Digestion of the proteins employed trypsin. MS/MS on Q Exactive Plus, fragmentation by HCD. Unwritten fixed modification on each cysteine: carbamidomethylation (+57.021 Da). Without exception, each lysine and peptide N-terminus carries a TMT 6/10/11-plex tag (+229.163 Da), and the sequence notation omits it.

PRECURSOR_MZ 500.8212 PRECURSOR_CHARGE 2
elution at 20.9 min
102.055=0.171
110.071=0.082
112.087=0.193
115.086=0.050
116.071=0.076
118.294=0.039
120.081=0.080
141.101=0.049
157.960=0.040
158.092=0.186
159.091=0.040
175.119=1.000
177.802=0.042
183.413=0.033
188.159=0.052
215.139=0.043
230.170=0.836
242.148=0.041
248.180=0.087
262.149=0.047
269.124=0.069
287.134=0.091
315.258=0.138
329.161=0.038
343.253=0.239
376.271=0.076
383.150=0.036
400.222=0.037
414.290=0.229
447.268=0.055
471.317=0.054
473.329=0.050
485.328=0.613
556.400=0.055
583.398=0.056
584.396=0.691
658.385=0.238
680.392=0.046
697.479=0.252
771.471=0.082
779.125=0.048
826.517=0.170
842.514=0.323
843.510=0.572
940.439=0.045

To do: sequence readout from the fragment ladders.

The neutral mass calculated from the precursor m/z 500.8212 and charge 2+ is 999.628 Da.

Starting from a proton (1.007), the b series reads from the N-terminus:
b1 343.253: +342.246 = L/I with the terminal +229.16
b2 414.290: +71.037 = A
b3 485.328: +71.038 = A
b4 584.396: +99.068 = V
b5 697.479: +113.083 = L/I
b6 826.517: +129.038 = E
Gap between the last b ion and the whole peptide (MH+, less water): 156.11 = R

The matching sequence is LAAVLER, which has a calculated mass of 999.628 Da. The ladders do not distinguish L from I.

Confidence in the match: 98%
Annotated peaks: 175.119 -> y1, 658.385 -> y6, 343.253 -> b1, 414.290 -> b2, 485.328 -> b3, 584.396 -> b4, 697.479 -> b5, 826.517 -> b6, 158.092 -> y1-NH3, 287.134 -> y2-NH3, 400.222 -> y3-NH3, 315.258 -> a1, 556.400 -> a4, 242.148 -> AAV internal, 102.055 -> Imm-E, 112.087 -> Imm-R-NH3, 230.170 -> tag ion